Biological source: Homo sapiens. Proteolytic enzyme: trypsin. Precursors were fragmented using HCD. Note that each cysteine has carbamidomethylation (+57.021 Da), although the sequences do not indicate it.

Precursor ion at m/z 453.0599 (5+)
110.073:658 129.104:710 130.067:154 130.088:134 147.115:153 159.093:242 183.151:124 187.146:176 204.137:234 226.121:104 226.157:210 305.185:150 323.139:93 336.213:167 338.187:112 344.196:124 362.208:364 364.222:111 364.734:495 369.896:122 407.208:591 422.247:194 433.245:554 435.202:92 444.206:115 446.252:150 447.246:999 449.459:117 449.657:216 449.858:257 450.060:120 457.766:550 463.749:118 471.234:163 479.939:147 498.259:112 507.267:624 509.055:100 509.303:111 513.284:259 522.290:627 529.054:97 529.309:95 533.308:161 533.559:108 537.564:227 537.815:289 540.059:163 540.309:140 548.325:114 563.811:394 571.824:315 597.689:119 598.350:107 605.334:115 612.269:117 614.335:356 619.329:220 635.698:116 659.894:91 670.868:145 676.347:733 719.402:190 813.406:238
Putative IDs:
1) NNKNPKKPLTLSLHGWAGTGK (99%)
Elemental formula: C101H165N31O28
Calculated mass: 2260.2440 Da
Share of listed intensity explained: 57%
Backbone bonds with an ion: 15 of 20
From protein: Torsin-1B (TOR1B, O14657)
Organism: Homo sapiens
Interpreted peaks:
m/z 147.12: y1 +K
m/z 204.14: y2 +G
m/z 305.19: y3 +T
m/z 362.21: y4 +G
m/z 433.25: y5 +A
m/z 619.33: y6 +W
m/z 676.35: y7 +G
m/z 813.41: y8 +H
m/z 407.21: y8++
m/z 463.75: y9++ +L
m/z 507.27: y10++ +S
m/z 563.81: y11++ +L
m/z 614.34: y12++ +T
m/z 719.40: y14++ +PL
m/z 479.94: y14+++
m/z 597.69: y17+++ +PKK
m/z 635.70: y18+++ +N
m/z 471.23: b4
m/z 548.33: b15+++
m/z 129.10: y1-H2O
m/z 130.09: y1-NH3
m/z 344.20: y4-H2O
m/z 498.26: y10-H2O++
m/z 605.33: y12-H2O++
m/z 509.30: b9-NH3++
m/z 449.46: precursor-H2O^5
m/z 449.66: precursor-NH3^5
m/z 226.16: PK internal
m/z 338.19: SLH internal
m/z 110.07: Imm-H
m/z 159.09: Imm-W
m/z 449.86: precursor-NH3^5 isotope
m/z 450.06: precursor-NH3^5 2nd isotope